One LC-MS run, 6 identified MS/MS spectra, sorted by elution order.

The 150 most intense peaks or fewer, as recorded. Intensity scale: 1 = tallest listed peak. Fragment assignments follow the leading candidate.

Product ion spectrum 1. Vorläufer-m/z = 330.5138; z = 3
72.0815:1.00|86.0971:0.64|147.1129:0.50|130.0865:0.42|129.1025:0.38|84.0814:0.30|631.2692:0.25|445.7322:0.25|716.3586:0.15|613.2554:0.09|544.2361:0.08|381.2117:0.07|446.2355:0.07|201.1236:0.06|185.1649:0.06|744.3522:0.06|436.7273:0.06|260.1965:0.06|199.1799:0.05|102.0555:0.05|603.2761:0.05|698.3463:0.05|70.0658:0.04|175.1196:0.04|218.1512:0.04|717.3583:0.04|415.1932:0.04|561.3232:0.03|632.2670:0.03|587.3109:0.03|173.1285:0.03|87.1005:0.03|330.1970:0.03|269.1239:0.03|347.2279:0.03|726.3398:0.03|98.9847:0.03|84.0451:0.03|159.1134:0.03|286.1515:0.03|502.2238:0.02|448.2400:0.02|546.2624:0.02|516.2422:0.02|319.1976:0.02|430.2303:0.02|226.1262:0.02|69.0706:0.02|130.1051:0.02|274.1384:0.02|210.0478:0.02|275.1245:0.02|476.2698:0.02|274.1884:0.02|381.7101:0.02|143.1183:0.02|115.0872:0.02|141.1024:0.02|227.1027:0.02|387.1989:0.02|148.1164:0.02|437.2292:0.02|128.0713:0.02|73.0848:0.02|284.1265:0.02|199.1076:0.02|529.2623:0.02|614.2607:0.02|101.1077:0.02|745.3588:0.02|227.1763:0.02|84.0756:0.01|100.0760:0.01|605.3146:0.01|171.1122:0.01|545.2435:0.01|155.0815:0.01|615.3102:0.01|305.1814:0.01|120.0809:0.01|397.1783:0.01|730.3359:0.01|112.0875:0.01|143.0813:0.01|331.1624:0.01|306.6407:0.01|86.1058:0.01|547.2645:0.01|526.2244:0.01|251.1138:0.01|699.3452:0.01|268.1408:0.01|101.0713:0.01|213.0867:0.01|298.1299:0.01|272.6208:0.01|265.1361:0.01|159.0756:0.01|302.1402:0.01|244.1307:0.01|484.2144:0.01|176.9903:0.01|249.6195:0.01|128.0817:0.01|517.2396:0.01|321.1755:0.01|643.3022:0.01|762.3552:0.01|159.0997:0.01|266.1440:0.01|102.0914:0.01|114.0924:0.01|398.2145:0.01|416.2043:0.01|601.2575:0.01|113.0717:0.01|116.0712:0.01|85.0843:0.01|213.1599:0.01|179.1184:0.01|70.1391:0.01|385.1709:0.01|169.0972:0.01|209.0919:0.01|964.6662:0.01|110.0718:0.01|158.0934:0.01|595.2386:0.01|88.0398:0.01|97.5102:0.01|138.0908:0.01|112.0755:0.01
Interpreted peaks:
y1 +K	147.1129
y2 +I	260.1965
y3 +S	347.2279
y4 +E	476.2698
y5 +E	605.3146
y6++ +R	381.2117
y7++ +E	445.7322
b5	643.3022
b6 +S	730.3359
y1-H2O	129.1025
y1-NH3	130.0865
y7-H2O++	436.7273
a2	201.1236
a5	615.3102
internal ER-H2O	268.1408
internal ER	286.1515
internal ERE	415.1932
internal REES	502.2238
internal EREE	544.2361
imm(V)	72.0815
imm(E-H2O)	84.0451
imm(K-NH3)	84.0814
imm(L/I)	86.0971
imm(K)	101.1077
imm(E)	102.0555
imm(R-NH3)	112.0875
imm(V) 13C	73.0848
imm(K-NH3) 13C	85.0843
imm(L/I) 13C	87.1005
y1-H2O 13C	130.1051
y1 13C	148.1164
y6++ 13C	381.7101
y7-H2O++ 13C	437.2292
y7++ 13C	446.2355
internal EREE 13C	545.2435
Top hit: VEREESIK
Confidence in the match: 99%
Molecular formula: C41H72N12O16
Calculated mass: 988.5189 Da
Backbone bonds with an ion: 7 of 7
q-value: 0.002
Protein match: Large ribosomal subunit protein uL5B (rpl-11.2, Q19162)
Position in protein: 164-171

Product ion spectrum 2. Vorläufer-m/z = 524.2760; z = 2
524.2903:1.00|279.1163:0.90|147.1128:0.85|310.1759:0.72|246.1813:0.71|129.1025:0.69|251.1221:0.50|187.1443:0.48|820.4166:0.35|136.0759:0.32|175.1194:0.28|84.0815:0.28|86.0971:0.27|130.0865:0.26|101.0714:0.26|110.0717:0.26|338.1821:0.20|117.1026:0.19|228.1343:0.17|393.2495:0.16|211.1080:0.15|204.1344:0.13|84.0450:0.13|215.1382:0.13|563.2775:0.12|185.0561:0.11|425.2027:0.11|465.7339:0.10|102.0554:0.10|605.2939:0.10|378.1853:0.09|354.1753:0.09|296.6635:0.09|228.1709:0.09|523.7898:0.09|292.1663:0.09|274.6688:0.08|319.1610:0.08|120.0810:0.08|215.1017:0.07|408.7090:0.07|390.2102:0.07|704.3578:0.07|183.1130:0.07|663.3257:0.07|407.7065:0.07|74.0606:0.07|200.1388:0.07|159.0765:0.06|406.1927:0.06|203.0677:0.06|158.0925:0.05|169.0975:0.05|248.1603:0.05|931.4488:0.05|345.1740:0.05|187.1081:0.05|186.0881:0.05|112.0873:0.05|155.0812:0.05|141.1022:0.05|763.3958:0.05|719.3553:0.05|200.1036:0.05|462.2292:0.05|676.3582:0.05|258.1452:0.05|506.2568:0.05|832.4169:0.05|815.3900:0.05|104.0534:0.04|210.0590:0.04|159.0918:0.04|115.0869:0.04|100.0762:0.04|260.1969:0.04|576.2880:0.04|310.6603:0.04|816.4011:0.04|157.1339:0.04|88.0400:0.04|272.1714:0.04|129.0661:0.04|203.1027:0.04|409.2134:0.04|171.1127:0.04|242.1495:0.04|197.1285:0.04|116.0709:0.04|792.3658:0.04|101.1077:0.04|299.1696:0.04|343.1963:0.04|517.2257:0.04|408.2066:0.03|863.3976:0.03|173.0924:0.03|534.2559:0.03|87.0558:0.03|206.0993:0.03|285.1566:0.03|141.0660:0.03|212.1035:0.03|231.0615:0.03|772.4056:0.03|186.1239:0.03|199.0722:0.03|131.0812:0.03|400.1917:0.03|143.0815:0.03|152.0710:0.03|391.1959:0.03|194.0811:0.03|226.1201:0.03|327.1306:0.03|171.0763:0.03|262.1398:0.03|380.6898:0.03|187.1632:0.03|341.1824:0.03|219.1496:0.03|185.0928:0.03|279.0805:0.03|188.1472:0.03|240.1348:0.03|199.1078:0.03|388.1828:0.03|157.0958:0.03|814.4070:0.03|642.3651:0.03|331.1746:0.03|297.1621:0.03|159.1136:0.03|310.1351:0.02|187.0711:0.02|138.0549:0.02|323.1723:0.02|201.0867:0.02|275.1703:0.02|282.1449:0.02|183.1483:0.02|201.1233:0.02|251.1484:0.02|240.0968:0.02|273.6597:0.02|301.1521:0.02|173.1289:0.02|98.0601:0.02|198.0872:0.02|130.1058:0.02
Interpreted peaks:
y1 +R	175.1194
y3 +TD	391.1959
y4 +A	462.2292
y5 +T	563.2775
y5++	282.1449
y6 +I	676.3582
y7 +S	763.3958
y8 +G	820.4166
b2 +VQ	228.1343
b3 +G	285.1566
y1-NH3	158.0925
y9-NH3	931.4488
y9-H2O++	465.7339
b2-NH3	211.1080
b4-H2O	354.1753
a2	200.1388
imm(T)	74.0606
imm(Q-NH3)	84.0450
imm(L/I)	86.0971
imm(D)	88.0400
imm(Q)	101.0714
imm(R-NH3)	112.0873
Top hit: VQGSITATDR
Confidence in the match: 90%
Molecular formula: C42H74N14O17
Calculated mass: 1046.5356 Da
Backbone bonds with an ion: 7 of 9
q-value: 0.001
Protein match: Ubiquitin-conjugating enzyme E2 25 (ubc-25, Q93571)
Position in protein: 209-218

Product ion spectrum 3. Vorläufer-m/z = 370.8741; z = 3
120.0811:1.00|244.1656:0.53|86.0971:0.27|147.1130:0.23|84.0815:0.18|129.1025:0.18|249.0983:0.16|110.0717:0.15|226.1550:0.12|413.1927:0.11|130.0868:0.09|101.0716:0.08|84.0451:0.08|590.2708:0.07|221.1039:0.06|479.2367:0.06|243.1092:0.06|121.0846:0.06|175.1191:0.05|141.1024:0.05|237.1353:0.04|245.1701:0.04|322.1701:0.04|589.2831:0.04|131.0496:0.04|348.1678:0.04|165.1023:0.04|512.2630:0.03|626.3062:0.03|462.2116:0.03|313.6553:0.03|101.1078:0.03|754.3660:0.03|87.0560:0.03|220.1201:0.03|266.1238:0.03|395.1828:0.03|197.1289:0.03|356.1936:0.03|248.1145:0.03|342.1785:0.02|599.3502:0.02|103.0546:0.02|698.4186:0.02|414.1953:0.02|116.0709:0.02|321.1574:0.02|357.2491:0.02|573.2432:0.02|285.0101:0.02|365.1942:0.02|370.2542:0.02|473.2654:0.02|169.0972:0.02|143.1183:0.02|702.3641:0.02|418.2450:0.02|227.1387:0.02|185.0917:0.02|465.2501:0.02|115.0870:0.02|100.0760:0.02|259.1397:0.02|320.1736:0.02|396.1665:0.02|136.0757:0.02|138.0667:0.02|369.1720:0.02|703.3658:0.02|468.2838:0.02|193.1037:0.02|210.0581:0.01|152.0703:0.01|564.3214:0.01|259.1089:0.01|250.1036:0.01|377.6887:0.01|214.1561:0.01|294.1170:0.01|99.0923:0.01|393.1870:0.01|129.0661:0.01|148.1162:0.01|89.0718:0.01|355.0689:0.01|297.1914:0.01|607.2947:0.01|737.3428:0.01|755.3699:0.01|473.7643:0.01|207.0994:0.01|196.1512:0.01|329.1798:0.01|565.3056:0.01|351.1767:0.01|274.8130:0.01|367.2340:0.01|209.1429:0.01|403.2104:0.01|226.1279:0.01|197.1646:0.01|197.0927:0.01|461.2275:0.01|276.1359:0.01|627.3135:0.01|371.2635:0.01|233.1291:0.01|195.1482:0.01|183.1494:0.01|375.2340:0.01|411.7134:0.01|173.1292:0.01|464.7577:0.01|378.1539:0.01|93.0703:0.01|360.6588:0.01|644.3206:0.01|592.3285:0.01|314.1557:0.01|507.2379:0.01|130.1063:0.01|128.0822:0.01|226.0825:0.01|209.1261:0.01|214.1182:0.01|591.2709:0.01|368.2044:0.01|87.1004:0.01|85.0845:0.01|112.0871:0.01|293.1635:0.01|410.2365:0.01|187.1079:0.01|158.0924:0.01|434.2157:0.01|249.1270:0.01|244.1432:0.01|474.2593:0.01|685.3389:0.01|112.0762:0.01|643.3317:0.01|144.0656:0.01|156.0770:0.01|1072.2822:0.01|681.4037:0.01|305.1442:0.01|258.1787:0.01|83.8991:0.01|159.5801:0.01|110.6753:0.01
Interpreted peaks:
y1 +K	147.1130
y2 +P	244.1656
y3 +I	357.2491
y5 +NQ	599.3502
y6 +V	698.4186
y7++ +H	418.2450
b2 +FQ	276.1359
b3 +H	413.1927
b3++	207.0994
b4 +V	512.2630
b5 +N	626.3062
b5++	313.6553
b6 +Q	754.3660
b6++	377.6887
y1-H2O	129.1025
y1-NH3	130.0868
y2-H2O	226.1550
y2-NH3	227.1387
y4-NH3	468.2838
y6-NH3	681.4037
b2-NH3	259.1089
b3-H2O	395.1828
b3-NH3	396.1665
b5-NH3++	305.1442
b6-NH3	737.3428
b6-NH3++	369.1720
parent-NH3+++	365.1942
internal VN	214.1182
internal HV	237.1353
internal NQ	243.1092
internal QH	266.1238
internal VNQ	342.1785
internal HVN	351.1767
internal NQI	356.1936
internal QHVN	479.2367
imm(Q-NH3)	84.0451
imm(K-NH3)	84.0815
imm(L/I)	86.0971
imm(N)	87.0560
imm(Q)	101.0716
imm(K)	101.1078
imm(H)	110.0717
imm(F)	120.0811
imm(K-NH3) 13C	85.0845
imm(L/I) 13C	87.1004
imm(F) 13C	121.0846
y1-H2O 13C	130.1063
y1 13C	148.1162
y2 13C	245.1701
b5++ 13C	314.1557
b3 13C	414.1953
b5 13C	627.3135
b6 13C	755.3699
Top hit: FQHVNQIPK
Confidence in the match: 99%
Molecular formula: C51H79N15O13
Calculated mass: 1109.5982 Da
Backbone bonds with an ion: 7 of 8
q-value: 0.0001
Protein match: Mitochondrial import inner membrane translocase subunit Tim21 (CELE_F32A11.1, O62198)
Position in protein: 66-74

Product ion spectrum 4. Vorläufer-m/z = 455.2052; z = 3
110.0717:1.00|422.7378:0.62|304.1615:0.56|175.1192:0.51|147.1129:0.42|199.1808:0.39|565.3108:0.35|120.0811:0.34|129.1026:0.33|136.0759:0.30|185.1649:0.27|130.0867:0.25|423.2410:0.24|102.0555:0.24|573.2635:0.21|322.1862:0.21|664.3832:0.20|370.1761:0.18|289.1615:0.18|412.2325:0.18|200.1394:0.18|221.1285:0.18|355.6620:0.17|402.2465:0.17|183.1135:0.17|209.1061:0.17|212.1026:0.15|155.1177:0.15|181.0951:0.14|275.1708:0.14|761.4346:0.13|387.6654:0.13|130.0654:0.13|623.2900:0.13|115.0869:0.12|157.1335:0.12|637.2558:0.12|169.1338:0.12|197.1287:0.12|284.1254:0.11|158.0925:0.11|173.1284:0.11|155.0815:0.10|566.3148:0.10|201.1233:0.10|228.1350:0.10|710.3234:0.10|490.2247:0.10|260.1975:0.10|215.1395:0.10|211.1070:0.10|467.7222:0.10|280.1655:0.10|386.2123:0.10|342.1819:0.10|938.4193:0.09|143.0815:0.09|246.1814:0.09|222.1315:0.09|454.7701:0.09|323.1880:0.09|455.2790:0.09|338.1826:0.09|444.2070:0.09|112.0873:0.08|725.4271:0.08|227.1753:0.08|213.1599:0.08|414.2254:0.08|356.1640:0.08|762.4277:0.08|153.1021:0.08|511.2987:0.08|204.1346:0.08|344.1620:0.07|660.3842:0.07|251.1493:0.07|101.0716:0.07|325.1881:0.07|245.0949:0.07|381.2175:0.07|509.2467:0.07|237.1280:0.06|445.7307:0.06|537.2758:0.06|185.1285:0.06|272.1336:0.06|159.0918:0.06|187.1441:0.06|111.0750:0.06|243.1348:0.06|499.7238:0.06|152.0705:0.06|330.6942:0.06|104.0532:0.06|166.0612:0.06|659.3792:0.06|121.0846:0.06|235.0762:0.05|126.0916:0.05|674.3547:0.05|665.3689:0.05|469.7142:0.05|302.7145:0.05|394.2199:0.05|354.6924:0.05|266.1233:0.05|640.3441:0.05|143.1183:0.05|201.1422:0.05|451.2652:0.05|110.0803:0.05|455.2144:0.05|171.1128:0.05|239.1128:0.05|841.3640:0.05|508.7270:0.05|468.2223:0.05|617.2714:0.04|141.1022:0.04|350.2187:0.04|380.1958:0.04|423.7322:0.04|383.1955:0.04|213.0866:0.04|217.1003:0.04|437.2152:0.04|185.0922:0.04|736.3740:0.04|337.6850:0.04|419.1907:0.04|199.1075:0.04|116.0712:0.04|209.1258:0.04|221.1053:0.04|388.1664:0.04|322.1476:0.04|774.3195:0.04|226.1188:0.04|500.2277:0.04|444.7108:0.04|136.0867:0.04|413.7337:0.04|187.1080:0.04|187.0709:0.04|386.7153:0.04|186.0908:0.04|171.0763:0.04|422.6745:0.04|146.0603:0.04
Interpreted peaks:
y1 +R	175.1192
y2 +E	304.1615
y3 +D	419.1907
y4 +A	490.2247
y5 +M[+15.9949]	637.2558
y6 +H	774.3195
y6++	387.6654
y7++ +L	444.2070
y8++ +E	508.7270
b2 +M[+15.9949]S	235.0762
y1-NH3	158.0925
y5-CH4SO	573.2635
y6-CH4SO	710.3234
y6-CH4SO++	355.6620
y8-H2O++	499.7238
b2-CH4SO	171.0763
imm(E)	102.0555
imm(M)	104.0532
imm(H)	110.0717
imm(R-NH3)	112.0873
imm(H) 13C	111.0750
y6-CH4SO++ 13C	356.1640
y6++ 13C	388.1664
y7++ 13C	444.7108
y8-H2O++ 13C	500.2277
Top hit: M[+15.9949]SLELHM[+15.9949]ADER
Confidence in the match: 99%
Molecular formula: C54H90N16O21S2
Calculated mass: 1362.5908 Da
Backbone bonds with an ion: 9 of 10
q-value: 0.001
Protein match: NADH dehydrogenase [ubiquinone] 1 beta subcomplex subunit 6 (ndub-6, Q23597)
Position in protein: 41-51

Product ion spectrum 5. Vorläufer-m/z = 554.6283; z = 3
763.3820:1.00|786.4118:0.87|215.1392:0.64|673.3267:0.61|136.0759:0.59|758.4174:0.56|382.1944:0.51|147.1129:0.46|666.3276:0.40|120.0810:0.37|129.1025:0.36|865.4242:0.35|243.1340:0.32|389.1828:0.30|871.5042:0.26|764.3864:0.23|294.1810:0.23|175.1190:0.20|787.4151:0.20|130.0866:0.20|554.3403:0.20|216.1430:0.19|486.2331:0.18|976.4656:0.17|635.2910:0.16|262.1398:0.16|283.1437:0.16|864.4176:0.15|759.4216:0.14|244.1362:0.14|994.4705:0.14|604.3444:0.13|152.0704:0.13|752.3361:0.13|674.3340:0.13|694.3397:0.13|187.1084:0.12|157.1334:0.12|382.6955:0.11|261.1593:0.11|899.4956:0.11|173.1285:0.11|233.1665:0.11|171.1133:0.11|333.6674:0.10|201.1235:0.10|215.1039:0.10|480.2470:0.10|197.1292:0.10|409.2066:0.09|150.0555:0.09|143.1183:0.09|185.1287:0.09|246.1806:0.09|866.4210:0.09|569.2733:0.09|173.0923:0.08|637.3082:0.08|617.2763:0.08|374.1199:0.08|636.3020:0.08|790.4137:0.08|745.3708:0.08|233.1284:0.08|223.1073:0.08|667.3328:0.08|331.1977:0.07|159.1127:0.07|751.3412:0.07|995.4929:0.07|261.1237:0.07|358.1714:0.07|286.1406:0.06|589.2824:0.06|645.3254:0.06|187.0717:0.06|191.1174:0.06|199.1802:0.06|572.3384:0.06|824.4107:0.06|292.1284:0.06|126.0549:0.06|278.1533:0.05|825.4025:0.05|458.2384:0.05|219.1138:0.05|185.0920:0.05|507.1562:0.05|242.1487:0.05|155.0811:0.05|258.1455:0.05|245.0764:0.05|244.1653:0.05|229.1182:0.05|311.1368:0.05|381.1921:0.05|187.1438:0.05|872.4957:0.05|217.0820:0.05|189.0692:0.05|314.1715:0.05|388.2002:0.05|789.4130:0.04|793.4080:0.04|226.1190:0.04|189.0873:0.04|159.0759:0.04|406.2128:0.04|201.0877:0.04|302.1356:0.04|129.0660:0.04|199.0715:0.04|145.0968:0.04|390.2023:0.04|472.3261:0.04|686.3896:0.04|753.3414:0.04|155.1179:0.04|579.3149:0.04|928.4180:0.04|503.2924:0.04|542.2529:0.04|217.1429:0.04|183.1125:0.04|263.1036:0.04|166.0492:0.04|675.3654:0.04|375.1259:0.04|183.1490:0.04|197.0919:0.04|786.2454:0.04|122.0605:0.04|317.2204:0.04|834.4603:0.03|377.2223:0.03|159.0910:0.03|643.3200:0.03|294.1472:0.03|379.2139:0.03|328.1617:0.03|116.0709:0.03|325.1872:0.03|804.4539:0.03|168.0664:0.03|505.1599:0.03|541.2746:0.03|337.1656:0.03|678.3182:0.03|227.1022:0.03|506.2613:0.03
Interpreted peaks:
y1 +K	147.1129
y2 +M	278.1533
y3 +Q	406.2128
y4 +Y	569.2733
y5 +P	666.3276
y5++	333.6674
y6 +P	763.3820
y6++	382.1944
b7	673.3267
b7++	337.1656
b8 +L	786.4118
b9 +I	899.4956
y1-H2O	129.1025
y1-NH3	130.0866
y2-NH3	261.1237
y3-H2O	388.2002
y3-NH3	389.1828
b7-H2O++	328.1617
a8	758.4174
a9	871.5042
internal SGL	258.1455
internal AET	302.1356
internal RAET	458.2384
internal PPYQ	486.2331
internal PPYQM	617.2763
imm(Y)	136.0759
y6++ 13C	382.6955
y5 13C	667.3328
b7 13C	674.3340
a8 13C	759.4216
y6 13C	764.3864
b8 13C	787.4151
Top hit: ARAETSGLIPPYQMK
Confidence in the match: 99%
Molecular formula: C73H120N20O22S
Calculated mass: 1660.8607 Da
Backbone bonds with an ion: 8 of 14
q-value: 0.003
Protein match: Cytochrome b-c1 complex subunit 7 (CELE_T02H6.11, Q9N5E4)
Position in protein: 114-128

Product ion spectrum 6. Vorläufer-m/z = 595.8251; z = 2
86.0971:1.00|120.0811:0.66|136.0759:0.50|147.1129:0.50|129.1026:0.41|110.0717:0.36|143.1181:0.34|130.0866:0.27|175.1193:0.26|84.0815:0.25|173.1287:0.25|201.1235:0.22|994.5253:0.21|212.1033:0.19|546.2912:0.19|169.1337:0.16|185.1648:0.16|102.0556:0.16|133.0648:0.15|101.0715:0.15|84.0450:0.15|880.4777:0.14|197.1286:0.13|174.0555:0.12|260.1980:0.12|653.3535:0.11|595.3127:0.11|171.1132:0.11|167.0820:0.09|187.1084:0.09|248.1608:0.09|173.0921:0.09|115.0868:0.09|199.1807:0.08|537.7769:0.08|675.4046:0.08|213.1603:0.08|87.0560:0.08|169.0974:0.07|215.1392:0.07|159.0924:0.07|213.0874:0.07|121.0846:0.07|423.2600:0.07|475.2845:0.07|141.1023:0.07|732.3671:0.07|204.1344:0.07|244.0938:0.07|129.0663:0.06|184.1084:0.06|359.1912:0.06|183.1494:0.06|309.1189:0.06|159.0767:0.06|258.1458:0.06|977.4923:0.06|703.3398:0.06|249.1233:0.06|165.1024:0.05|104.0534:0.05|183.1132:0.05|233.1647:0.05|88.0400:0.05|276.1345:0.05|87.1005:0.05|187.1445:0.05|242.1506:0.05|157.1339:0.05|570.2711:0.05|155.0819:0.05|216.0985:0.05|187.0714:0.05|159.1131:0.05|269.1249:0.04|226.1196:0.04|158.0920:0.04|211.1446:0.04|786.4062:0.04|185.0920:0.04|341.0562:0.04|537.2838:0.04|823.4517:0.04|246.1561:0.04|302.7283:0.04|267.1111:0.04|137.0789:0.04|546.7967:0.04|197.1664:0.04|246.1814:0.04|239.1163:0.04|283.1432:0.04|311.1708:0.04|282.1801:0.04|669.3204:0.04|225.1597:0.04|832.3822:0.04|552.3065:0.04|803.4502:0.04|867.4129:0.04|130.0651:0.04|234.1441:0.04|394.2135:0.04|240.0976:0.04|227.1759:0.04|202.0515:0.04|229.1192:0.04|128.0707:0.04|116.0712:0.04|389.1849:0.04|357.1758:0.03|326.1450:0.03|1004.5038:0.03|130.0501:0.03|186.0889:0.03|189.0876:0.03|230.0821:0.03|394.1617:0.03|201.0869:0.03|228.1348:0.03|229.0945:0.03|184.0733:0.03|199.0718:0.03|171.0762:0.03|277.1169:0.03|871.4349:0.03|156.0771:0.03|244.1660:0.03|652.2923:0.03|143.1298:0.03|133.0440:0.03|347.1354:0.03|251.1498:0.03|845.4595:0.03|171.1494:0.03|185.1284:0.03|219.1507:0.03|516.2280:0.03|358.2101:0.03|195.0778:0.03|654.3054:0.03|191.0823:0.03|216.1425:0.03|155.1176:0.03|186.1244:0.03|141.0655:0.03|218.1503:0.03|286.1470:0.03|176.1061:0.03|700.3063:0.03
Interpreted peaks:
y1 +K	147.1129
y2 +I	260.1980
y3 +Y	423.2600
y4 +E	552.3065
y5 +T	653.3535
y7 +GI	823.4517
y8 +G	880.4777
y9 +N	994.5253
y10++ +P	546.2912
b2 +VP	197.1286
b3 +N	311.1708
y1-H2O	129.1026
y1-NH3	130.0866
y9-NH3	977.4923
y10-H2O++	537.2838
y10-NH3++	537.7769
a2	169.1337
internal GGI	228.1348
internal NGG	229.0945
internal PNG	269.1249
internal PNGG	326.1450
internal TEY	394.1617
imm(E-H2O)	84.0450
imm(K-NH3)	84.0815
imm(L/I)	86.0971
imm(N)	87.0560
imm(E)	102.0556
imm(Y)	136.0759
imm(L/I) 13C	87.1005
imm(Y) 13C	137.0789
y10++ 13C	546.7967
Top hit: VPNGGITEYIK
Confidence in the match: 99%
Molecular formula: C54H87N13O17
Calculated mass: 1189.6343 Da
Backbone bonds with an ion: 9 of 10
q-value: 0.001
Protein match: Acyl-coenzyme A oxidase acox-1.1 (acox-1.1, O62140)
Position in protein: 483-493

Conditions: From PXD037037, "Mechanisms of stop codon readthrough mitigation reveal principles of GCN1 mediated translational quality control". The study covers Caenorhabditis elegans and Homo sapiens. Protein digestion was performed with trypsin. Mass spectrometer Q Exactive HF, fragmentation HCD.